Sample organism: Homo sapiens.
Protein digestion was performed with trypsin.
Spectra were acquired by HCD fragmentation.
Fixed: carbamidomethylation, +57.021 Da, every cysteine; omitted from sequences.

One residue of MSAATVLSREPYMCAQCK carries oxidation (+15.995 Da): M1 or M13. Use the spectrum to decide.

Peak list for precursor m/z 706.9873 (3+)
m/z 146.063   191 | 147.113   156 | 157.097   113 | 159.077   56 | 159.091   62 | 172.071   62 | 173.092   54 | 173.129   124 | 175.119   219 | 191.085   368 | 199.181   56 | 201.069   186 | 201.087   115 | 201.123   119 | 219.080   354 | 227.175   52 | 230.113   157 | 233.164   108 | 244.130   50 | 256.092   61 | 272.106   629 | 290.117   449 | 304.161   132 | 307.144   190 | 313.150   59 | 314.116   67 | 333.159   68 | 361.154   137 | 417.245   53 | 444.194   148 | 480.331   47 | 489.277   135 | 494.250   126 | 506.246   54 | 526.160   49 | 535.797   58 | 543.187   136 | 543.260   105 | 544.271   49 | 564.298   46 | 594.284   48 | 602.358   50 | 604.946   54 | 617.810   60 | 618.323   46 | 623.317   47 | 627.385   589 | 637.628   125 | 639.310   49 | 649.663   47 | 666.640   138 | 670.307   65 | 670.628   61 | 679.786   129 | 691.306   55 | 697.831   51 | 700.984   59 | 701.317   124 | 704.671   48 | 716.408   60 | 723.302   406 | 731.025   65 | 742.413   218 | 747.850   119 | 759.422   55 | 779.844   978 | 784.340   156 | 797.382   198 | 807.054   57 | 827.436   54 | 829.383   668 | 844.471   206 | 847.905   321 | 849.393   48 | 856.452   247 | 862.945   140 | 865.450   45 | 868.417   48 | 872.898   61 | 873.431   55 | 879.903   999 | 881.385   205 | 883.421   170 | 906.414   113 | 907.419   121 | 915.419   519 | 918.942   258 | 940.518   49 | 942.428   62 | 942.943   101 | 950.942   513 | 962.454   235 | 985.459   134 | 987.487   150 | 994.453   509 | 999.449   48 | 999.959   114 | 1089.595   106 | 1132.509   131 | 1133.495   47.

The peptide is MSAATVLSREPYM(+15.99)CAQCK, with the modification on M13. The ions y12^2 at 779.844, y13^2 at 829.383 and y14^2 at 879.903 fit M13 and not M1.

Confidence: 0.99
Assigned peaks: 147.113 = y1 | 307.144 = y2 | 679.786 = y10^2 | 723.302 = y11^2 | 779.844 = y12^2 | 829.383 = y13^2 | 879.903 = y14^2 | 915.419 = y15^2 | 950.942 = y16^2 | 994.453 = y17^2 | 219.080 = b2 | 290.117 = b3 | 361.154 = b4 | 691.306 = y11-64^2 | 747.850 = y12-64^2 | 797.382 = y13-64^2 | 847.905 = y14-64^2 | 883.421 = y15-64^2 | 906.414 = y15-18^2 | 918.942 = y16-64^2 | 942.428 = y16-17^2 | 962.454 = y17-64^2 | 201.069 = b2-18 | 272.106 = b3-18 | 444.194 = b5-18 | 543.260 = b6-18 | 191.085 = a2 | 333.159 = a4 | 700.984 = precursor-18^3 | 701.317 = precursor-17^3 | 159.077 = int(SA) | 173.092 = int(AT) | 173.129 = int(TV-28) | 201.123 = int(TV) | 230.113 = int(SAA) | 244.130 = int(AAT)